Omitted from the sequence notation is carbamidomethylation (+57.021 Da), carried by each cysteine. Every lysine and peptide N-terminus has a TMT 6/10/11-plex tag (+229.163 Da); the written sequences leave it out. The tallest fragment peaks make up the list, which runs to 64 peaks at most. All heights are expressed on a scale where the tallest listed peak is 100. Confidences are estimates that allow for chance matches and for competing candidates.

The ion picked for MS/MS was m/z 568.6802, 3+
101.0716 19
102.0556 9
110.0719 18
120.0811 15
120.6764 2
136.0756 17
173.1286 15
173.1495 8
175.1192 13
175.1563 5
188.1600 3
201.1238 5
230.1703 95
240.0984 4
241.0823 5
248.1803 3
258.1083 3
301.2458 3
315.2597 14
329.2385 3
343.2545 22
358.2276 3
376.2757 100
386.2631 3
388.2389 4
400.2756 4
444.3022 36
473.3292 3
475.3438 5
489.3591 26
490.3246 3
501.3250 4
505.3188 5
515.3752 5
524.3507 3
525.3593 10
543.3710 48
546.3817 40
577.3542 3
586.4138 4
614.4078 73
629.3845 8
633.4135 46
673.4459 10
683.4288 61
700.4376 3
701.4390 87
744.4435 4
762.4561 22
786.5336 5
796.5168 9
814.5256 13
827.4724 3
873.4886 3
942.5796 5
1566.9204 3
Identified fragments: 376.2757 y1, 489.3591 y2, 546.3817 y3, 633.4135 y4, 762.4561 y5, 343.2545 b1, 444.3022 b2, 543.3710 b3, 614.4078 b4, 701.4390 b5, 814.5256 b6, 942.5796 b7, 744.4435 y5-H2O, 873.4886 y6-NH3, 525.3593 b3-H2O, 683.4288 b5-H2O, 796.5168 b6-H2O, 315.2597 a1, 515.3752 a3, 586.4138 a4, 673.4459 a5, 786.5336 a6, 173.1286 int. TV-CO, 201.1238 int. TV, 240.0984 int. QE-H2O, 258.1083 int. QE, 101.0716 imm. Q, 102.0556 imm. E, 230.1703 tag ion
Top candidate: LTVASLQESGLK (confident)
Modifications: only the fixed ones; Matched intensity: 84%; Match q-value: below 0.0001; Protein: Filamin-A isoform X1 (flna, A0A8M3AYA1); Order not shown by the fragments: none

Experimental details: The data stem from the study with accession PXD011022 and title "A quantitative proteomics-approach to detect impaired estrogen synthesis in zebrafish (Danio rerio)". The specimen is from Danio rerio. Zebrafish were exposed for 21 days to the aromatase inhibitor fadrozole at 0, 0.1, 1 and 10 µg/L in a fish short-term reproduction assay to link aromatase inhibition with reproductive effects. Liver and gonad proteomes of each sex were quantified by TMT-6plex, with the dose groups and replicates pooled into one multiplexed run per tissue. Experimental condition: material: testis; time: 21 days exposure. The peptides result from digestion with trypsin. Source instrument: Q Exactive.